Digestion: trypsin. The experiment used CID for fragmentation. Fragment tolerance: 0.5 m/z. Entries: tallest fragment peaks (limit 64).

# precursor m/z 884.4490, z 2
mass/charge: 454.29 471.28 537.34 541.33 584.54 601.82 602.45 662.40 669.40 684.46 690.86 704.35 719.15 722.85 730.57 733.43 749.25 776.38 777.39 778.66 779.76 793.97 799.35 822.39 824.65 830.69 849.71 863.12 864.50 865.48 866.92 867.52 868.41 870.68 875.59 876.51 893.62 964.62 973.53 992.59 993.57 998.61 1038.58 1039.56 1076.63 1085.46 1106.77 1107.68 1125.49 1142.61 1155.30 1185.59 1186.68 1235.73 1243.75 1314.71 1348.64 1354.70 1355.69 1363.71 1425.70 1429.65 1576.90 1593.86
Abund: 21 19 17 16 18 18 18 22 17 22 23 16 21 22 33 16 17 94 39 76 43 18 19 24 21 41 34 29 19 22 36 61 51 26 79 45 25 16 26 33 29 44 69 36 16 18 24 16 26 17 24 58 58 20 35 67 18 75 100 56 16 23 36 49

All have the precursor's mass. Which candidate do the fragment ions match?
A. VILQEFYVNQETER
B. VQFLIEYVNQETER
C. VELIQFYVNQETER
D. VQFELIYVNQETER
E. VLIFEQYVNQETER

A - VILQEFYVNQETER. The counts of b and y ions that match are 14 for A, 12 for B, 11 for C, 10 for D and 12 for E.

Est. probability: 0.99
Peaks accounted for:
y5: 662.40
y6: 776.38
y8: 1038.58
y9: 1185.59
y10: 1314.71
y12^2+: 778.66
b4: 454.29
b6: 730.57
b7: 893.62
b8: 992.59
b9: 1106.77
b11: 1363.71
b13: 1593.86
y9-18^2+: 584.54
y11-17: 1425.70
a8: 964.62
y6 isotope: 777.39
y8 isotope: 1039.56
b9 isotope: 1107.68